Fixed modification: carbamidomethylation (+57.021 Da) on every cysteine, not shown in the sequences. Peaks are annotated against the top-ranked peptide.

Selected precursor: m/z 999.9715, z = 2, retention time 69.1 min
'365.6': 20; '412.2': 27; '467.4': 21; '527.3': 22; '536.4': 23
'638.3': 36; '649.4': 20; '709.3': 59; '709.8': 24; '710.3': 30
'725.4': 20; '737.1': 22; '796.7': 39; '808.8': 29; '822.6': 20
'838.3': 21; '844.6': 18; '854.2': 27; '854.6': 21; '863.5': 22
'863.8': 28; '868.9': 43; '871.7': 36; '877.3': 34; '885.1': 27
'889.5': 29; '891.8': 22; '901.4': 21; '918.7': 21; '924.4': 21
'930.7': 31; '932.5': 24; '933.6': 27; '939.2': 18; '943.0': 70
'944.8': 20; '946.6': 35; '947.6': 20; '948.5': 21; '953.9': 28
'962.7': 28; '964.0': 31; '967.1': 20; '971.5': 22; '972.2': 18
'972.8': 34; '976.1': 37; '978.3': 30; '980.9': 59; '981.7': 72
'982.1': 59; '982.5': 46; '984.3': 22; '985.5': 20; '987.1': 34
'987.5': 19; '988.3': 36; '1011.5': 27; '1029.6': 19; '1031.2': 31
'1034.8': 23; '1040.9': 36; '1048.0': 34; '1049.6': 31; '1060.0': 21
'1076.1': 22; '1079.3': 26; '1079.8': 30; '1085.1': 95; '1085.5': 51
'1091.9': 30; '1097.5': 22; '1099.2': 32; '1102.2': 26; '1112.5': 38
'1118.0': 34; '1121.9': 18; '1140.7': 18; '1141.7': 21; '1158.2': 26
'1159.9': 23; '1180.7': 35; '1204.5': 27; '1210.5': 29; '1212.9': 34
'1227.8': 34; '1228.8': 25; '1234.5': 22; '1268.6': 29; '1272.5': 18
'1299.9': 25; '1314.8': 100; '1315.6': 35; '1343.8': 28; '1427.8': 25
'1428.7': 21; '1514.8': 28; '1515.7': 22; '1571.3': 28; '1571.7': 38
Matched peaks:
638.3 y6
981.7 y9
1112.5 y10
1227.8 y11
1314.8 y12
1427.8 y13
1514.8 y14
1571.7 y15
871.7 y17²⁺
467.4 b6-H2O
1343.8 b14-H2O
1228.8 y11 M+1
1315.6 y12 M+1
1428.7 y13 M+1
Assignment: EGAGLGSLSDMDDLATTFAK, very likely
PTMs: none | Chemical formula: C84H135N21O33S | Calculated mass: 1997.9252 Da | Precursor error: +1.6 ppm | Backbone bonds with an ion: 9 of 19 | Residues the ladder does not order: E1-A3, G4-L5, D12-L14, A15-K20

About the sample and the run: The sample originates from Arabidopsis thaliana. The proteins were cleaved with trypsin. Mass spectrometer: Orbitrap Fusion. Fragmentation method: CID. The fragment scans are low resolution (about ±0.5 m/z).